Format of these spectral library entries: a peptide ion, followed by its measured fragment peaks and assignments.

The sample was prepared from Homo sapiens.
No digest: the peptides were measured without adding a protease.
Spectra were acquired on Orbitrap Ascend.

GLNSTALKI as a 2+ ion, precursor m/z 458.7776
picco 115.087: 9
picco 118.123: 7
picco 118.167: 4
picco 120.081: 20
picco 122.905: 5
picco 129.102: 46
picco 131.070: 5
picco 132.102: 24 <y1>
picco 133.086: 95
picco 135.036: 9
picco 136.062: 5
picco 136.076: 6
picco 141.066: 5
picco 143.082: 5
picco 143.118: 100 <a2>
picco 149.045: 51
picco 150.058: 5
picco 156.077: 5
picco 157.134: 6
picco 171.113: 12 <b2>
picco 173.129: 30
picco 174.511: 4
picco 175.097: 5
picco 177.112: 20
picco 185.130: 5
picco 197.129: 8
picco 199.075: 5
picco 199.108: 6
picco 201.106: 14
picco 201.124: 10
picco 203.139: 12
picco 207.033: 6
picco 209.012: 9
picco 216.098: 8
picco 219.149: 18
picco 221.084: 67
picco 225.043: 40
picco 228.329: 5
picco 229.101: 18
picco 233.150: 9
picco 239.095: 6
picco 242.187: 11 <y2-18>
picco 243.136: 8
picco 260.198: 40 <y2>
picco 267.689: 5
picco 272.161: 8
picco 281.051: 52
picco 295.103: 30
picco 299.063: 21
picco 313.109: 6
picco 328.169: 9
picco 355.071: 7
picco 356.157: 11
picco 369.123: 23
picco 373.211: 6 <internal STAL>
picco 373.281: 7 <y3>
picco 374.167: 10 <internal NSTA>
picco 408.699: 8
picco 423.111: 6
picco 441.113: 11
picco 441.155: 11
picco 441.192: 7
picco 441.227: 8
picco 441.314: 16
picco 444.319: 13 <y4>
picco 455.242: 6
picco 469.241: 6
picco 473.253: 6
picco 487.251: 14
picco 527.250: 12 <b6-17>
picco 545.365: 17 <y5>
picco 632.399: 32 <y6>
picco 640.331: 7 <b7-17>
picco 714.407: 7
picco 728.432: 10 <y7-18>
picco 729.414: 12 <y7-17>
picco 746.441: 97 <y7>
picco 786.444: 8
How sure: 99%

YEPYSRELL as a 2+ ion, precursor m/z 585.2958
picco 110.071: 5
picco 113.566: 1
picco 114.110: 1
picco 118.123: 1
picco 119.049: 2
picco 120.081: 5
picco 129.102: 3
picco 132.102: 6 <y1>
picco 136.062: 2
picco 136.076: 27 <immonium Y>
picco 142.116: 1
picco 173.092: 1
picco 183.113: 1
picco 194.745: 1
picco 195.077: 1
picco 197.129: 3
picco 201.123: 1
picco 202.086: 2
picco 215.140: 1 <internal EL-28>
picco 226.120: 1
picco 227.669: 1
picco 233.129: 4
picco 243.134: 9 <internal EL>
picco 257.387: 1
picco 265.119: 19 <a2>
picco 265.135: 2
picco 285.228: 1
picco 293.114: 11 <b2>
picco 327.165: 1
picco 356.171: 4
picco 368.018: 2
picco 373.696: 2
picco 383.229: 2
picco 389.182: 2
picco 406.195: 1
picco 443.217: 2
picco 466.184: 2
picco 468.924: 2
picco 469.148: 2
picco 472.250: 2
picco 477.258: 1
picco 491.251: 3
picco 496.707: 2
picco 526.787: 3
picco 545.727: 2
picco 568.288: 5
picco 568.435: 3
picco 576.798: 2
picco 589.299: 2
picco 595.078: 2
picco 616.286: 2
picco 617.364: 7 <y5>
picco 699.496: 2
picco 713.363: 3
picco 735.366: 2
picco 744.348: 5
picco 745.352: 10
picco 780.425: 8 <y6>
picco 863.397: 4
picco 877.479: 100 <y7>
picco 880.415: 3
picco 907.412: 4
picco 908.410: 12
picco 910.445: 5
picco 924.325: 8
picco 981.499: 3
picco 1037.457: 13
picco 1039.481: 4
picco 1169.611: 22
How sure: 95%

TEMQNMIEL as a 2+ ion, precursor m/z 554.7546
picco 111.044: 5
picco 120.081: 17
picco 123.081: 3
picco 127.052: 3
picco 129.066: 3
picco 129.102: 8
picco 132.102: 26 <y1>
picco 133.086: 22
picco 136.076: 11
picco 137.060: 4
picco 173.130: 3
picco 177.112: 7
picco 184.074: 7
picco 185.093: 2
picco 185.165: 3
picco 187.109: 4
picco 187.145: 6
picco 189.027: 2
picco 197.128: 24
picco 199.097: 4
picco 199.180: 4
picco 203.103: 9 <a2>
picco 215.139: 17
picco 220.231: 3
picco 223.108: 5
picco 225.123: 6
picco 225.543: 3
picco 227.176: 3
picco 231.098: 13 <b2>
picco 233.150: 9
picco 233.165: 10
picco 239.149: 7
picco 243.110: 4
picco 243.134: 100 <y2-18>
picco 243.336: 3
picco 260.106: 4
picco 261.090: 5
picco 261.144: 8 <y2>
picco 261.160: 3
picco 279.769: 3
picco 283.174: 4
picco 292.829: 3
picco 294.210: 3
picco 311.131: 3
picco 326.171: 3
picco 327.200: 4
picco 331.175: 4
picco 355.071: 4
picco 362.139: 7 <b3>
picco 374.149: 6 <internal MQN>
picco 440.162: 4
picco 458.168: 5
picco 470.207: 4
picco 490.198: 5 <b4>
picco 505.192: 4 <internal MQNM>
picco 532.249: 4
picco 537.182: 5
picco 573.351: 4
picco 587.213: 6 <b5-17>
picco 604.239: 27 <b5>
picco 604.318: 6
picco 650.235: 7
picco 659.279: 4
picco 689.411: 9
picco 717.270: 13 <b6-18>
picco 717.407: 18
picco 718.258: 16 <b6-17>
picco 735.281: 40 <b6>
picco 736.364: 5
picco 820.450: 6
picco 831.342: 9 <b7-17>
picco 833.449: 5
picco 847.451: 5
picco 848.357: 9 <b7>
picco 848.448: 29
picco 859.508: 5
picco 875.451: 10
picco 949.500: 7
picco 976.503: 6
picco 977.495: 23
picco 1108.627: 8
picco 1109.447: 14
How sure: 99%

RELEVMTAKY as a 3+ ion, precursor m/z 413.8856
picco 118.123: 3
picco 120.081: 7
picco 123.080: 3
picco 129.102: 39
picco 130.050: 31
picco 136.076: 10 <immonium Y>
picco 148.061: 42
picco 165.054: 3
picco 182.081: 3 <y1>
picco 183.113: 3
picco 183.149: 10
picco 184.073: 7
picco 198.113: 3
picco 199.071: 9
picco 200.140: 10
picco 201.124: 2
picco 201.992: 4
picco 205.100: 3
picco 207.101: 2
picco 210.033: 3
picco 211.144: 7
picco 212.103: 21
picco 217.082: 7
picco 219.982: 2
picco 224.014: 3
picco 229.144: 19
picco 235.093: 17
picco 235.119: 2
picco 254.168: 4
picco 256.093: 5
picco 264.044: 5
picco 268.166: 6
picco 274.104: 12
picco 280.039: 3
picco 286.122: 3
picco 286.151: 7 <b2>
picco 295.099: 3
picco 306.055: 7
picco 309.155: 5
picco 310.177: 21 <y2>
picco 324.065: 5
picco 325.188: 18
picco 326.044: 4
picco 339.167: 9
picco 343.154: 7
picco 348.172: 8 <y6-17^2>
picco 352.060: 4
picco 354.076: 5
picco 361.129: 6
picco 361.165: 12
picco 367.209: 5
picco 368.103: 8
picco 371.240: 7 <a3>
picco 379.175: 8
picco 381.214: 12 <y3>
picco 394.245: 9
picco 396.147: 4
picco 396.180: 5
picco 396.239: 8
picco 399.235: 21 <b3>
picco 405.213: 6
picco 416.719: 2
picco 422.239: 21
picco 432.228: 4 <internal MTAK>
picco 451.268: 2
picco 462.236: 8
picco 466.229: 4
picco 479.264: 6
picco 482.262: 22 <y4>
picco 484.241: 7
picco 500.284: 12 <a4>
picco 507.329: 16
picco 521.273: 3 <b9-17^2>
picco 528.278: 100 <b4>
picco 531.113: 5
picco 531.258: 3
picco 535.324: 7
picco 548.283: 4
picco 581.278: 3
picco 592.346: 13
picco 595.292: 7 <y5-18>
picco 599.352: 12 <a5>
picco 613.299: 12 <y5>
picco 627.346: 47 <b5>
picco 651.382: 4
picco 661.365: 17
picco 679.378: 7
picco 695.337: 6 <y6-17>
picco 730.394: 4 <a6>
picco 758.391: 3 <b6>
picco 827.436: 14
picco 934.006: 3
How sure: 99%

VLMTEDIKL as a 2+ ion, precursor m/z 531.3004
picco 111.044: 6
picco 113.060: 2
picco 129.102: 9
picco 133.086: 32
picco 135.035: 2
picco 137.060: 4
picco 151.097: 2
picco 153.055: 2
picco 155.071: 8
picco 157.086: 2
picco 169.134: 2
picco 175.097: 3
picco 177.112: 11
picco 185.165: 49 <a2>
picco 195.123: 10
picco 199.097: 9
picco 213.160: 19 <b2>
picco 217.138: 1
picco 221.139: 2
picco 231.098: 1 <internal TE>
picco 233.096: 3 <internal MT>
picco 239.149: 11
picco 242.186: 2 <y2-18>
picco 243.122: 9
picco 243.171: 2 <y2-17>
picco 260.197: 14 <y2>
picco 261.134: 1
picco 269.139: 1
picco 283.176: 10
picco 287.149: 10
picco 299.180: 3
picco 323.170: 2
picco 327.202: 7
picco 331.175: 5
picco 346.126: 7 <internal TED>
picco 358.161: 1 <internal EDI>
picco 367.196: 1
picco 371.228: 6
picco 373.281: 7 <y3>
picco 375.202: 3
picco 415.254: 5
picco 419.228: 2
picco 425.224: 3 <y7^2>
picco 431.214: 2
picco 459.151: 1
picco 459.210: 3 <internal TEDI>
picco 459.280: 2
picco 463.255: 3
picco 472.760: 3 <y8-18^2>
picco 477.165: 9 <internal MTED>
picco 488.309: 3 <y4>
picco 562.254: 5
picco 572.239: 3
picco 590.248: 7
picco 617.347: 5 <y5>
picco 653.357: 2
picco 689.317: 1 <b6>
picco 718.401: 30 <y6>
picco 781.443: 1
picco 831.430: 9 <y7-18>
picco 849.440: 100 <y7>
picco 934.658: 1
picco 962.523: 20 <y8>
How sure: 99%